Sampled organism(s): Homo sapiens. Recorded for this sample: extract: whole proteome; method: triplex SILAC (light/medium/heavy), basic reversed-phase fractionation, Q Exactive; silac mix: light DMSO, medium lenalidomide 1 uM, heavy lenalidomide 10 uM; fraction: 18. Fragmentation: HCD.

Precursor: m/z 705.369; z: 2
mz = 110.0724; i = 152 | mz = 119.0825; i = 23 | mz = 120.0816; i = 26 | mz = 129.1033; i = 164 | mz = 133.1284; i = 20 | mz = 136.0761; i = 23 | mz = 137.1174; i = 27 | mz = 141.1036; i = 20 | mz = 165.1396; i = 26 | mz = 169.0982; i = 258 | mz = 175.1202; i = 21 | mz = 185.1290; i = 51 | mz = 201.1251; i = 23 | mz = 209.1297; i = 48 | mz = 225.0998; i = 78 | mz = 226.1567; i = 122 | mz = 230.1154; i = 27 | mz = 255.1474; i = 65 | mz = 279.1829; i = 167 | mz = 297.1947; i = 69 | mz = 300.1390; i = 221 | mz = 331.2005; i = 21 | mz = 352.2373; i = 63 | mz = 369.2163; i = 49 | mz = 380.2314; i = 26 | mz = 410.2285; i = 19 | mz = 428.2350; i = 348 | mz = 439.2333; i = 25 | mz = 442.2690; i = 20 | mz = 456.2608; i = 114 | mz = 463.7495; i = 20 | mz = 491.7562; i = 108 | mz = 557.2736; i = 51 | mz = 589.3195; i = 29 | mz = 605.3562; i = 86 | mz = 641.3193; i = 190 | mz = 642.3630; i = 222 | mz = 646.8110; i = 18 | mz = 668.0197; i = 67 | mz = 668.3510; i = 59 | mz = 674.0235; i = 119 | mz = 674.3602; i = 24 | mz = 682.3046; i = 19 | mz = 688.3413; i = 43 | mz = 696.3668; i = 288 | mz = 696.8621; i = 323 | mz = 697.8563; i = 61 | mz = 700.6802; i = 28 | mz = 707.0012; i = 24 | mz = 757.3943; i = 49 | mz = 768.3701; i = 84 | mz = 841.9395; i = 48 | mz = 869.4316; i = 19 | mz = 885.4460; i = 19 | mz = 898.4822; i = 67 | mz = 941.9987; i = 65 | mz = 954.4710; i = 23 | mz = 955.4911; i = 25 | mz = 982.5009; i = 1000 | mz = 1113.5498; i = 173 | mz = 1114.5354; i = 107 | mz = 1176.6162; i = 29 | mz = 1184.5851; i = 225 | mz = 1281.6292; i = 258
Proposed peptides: {"KPAMPQDSVPSPR": "99%"}
Mods: none
Chemical formula: C60H100N18O19S
Monoisotopic mass: 1408.7133 Da
Cleavages seen: 9 of 12
Species: Homo sapiens
Order taken from the database: S8-V9, P10-P12
Marked peaks: y9 982.50; b4 428.24; precursor-NH3^2 696.86; precursor-H2O^2 696.37; internal-PA 169.10; y12 1281.63; y11 1184.59; y6 642.36; internal-PAM 300.14; y12^2 641.32; y10 1113.55; b3-H2O 279.18; b2 226.16; y4 456.26; y9^2 491.76; b7 768.37; b3 297.19; y2-NH3 255.15; y10^2 557.27; y7 757.39; b2-NH3 209.13; y4-NH3 439.23; b9 954.47; y1 175.12; internal-PA-CO 141.10; y8 885.45; b4-H2O 410.23